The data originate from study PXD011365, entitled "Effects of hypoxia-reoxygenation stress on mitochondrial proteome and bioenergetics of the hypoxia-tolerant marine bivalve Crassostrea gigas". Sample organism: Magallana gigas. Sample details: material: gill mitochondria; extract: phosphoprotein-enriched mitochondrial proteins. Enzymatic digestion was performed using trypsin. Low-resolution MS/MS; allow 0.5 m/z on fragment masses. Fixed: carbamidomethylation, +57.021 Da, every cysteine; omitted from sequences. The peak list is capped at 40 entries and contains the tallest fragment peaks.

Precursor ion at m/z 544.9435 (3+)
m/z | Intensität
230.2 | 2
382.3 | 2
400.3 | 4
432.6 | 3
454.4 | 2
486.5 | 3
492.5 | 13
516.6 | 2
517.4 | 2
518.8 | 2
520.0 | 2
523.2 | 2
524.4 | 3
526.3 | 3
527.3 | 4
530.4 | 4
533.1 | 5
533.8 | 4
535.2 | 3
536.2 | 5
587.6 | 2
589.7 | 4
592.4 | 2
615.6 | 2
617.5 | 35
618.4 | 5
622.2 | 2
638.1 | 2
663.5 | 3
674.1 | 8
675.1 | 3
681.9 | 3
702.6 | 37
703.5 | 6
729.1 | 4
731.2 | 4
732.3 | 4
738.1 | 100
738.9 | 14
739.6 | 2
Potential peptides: {"SAAGLFDVSHMLQTR": "99%"}
PTMs: none; Molecular formula: C70H113N21O22S; Calculated mass: 1631.8090 Da; Precursor error: -0.2 ppm; Backbone bonds with an ion: 4 of 14; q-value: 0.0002; Protein match: Aminomethyltransferase (A0A8W8M088); Order not fixed by the main ion series: S1-A2, G4-L5, F6-M11, L12-R15
Assigned peaks: 400.3 is b(5), 492.5 is y(13)^3, 517.4 is y(4), 617.5 is y(10)^2, 702.6 is y(12)^2, 738.1 is y(13)^2